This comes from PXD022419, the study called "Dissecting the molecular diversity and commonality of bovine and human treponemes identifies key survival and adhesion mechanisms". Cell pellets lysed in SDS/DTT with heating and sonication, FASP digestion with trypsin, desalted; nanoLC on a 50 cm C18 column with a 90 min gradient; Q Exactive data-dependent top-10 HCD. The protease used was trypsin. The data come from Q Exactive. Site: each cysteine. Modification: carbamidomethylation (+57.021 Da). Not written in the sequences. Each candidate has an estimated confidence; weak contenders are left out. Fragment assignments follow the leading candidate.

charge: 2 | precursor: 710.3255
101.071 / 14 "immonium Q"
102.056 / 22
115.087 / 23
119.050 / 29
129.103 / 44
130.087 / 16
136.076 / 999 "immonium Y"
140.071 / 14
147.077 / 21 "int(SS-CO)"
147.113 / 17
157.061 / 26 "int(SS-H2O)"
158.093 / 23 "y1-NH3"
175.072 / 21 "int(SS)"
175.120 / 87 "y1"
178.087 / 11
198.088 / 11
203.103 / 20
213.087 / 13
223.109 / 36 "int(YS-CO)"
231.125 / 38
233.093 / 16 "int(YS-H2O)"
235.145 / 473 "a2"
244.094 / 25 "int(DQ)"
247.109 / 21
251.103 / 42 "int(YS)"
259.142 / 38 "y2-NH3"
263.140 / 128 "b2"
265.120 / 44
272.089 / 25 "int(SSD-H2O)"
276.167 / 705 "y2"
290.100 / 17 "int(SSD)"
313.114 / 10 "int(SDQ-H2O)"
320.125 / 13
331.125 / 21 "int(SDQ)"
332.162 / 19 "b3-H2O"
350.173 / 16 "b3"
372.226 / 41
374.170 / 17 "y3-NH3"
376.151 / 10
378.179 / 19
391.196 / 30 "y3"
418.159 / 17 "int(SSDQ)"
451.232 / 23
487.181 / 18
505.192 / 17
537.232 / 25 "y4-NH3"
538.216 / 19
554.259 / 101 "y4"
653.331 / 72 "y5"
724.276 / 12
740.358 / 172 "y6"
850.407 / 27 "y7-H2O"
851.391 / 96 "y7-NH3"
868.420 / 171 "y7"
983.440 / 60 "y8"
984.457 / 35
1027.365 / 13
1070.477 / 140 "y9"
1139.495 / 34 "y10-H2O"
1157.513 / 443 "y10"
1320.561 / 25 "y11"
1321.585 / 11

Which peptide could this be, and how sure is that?
1) VYSSDQSVYDTR (confident)